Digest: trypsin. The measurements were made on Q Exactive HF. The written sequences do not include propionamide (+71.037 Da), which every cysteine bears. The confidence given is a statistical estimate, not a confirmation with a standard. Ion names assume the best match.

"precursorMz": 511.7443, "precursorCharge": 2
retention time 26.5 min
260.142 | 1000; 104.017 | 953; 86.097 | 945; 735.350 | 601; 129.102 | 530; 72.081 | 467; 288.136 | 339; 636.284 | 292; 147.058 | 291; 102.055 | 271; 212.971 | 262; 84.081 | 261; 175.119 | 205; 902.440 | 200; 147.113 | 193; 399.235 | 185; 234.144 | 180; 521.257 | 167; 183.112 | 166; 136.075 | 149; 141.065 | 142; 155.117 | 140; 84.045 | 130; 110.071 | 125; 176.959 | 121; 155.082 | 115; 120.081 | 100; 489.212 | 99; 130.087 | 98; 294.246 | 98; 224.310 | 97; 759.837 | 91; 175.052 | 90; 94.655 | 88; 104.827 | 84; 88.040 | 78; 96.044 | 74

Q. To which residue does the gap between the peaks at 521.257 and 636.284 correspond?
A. The observed gap, 115.027, agrees with the residue mass of aspartate (D), 115.027.

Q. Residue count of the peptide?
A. Residues: 9.

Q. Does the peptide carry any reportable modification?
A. None.

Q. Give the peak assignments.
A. y(1)+ 147.113; y(2)+ 234.144; y(5)+ 521.257; y(6)+ 636.284; y(7)+ 735.350; b(2)+ 288.136; y(1)-H2O+ 129.102; y(1)-NH3+ 130.087; a(1)+ 147.058; a(2)+ 260.142; imm. V 72.081; imm. E-H2O 84.045; imm. K-NH3 84.081; imm. L/I 86.097; imm. D 88.040; imm. E 102.055

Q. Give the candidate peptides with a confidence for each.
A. CLVDSAESK
Chance of being right: 99%
Other contenders: none close

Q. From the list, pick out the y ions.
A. y1, y2, y5, y6 and y7.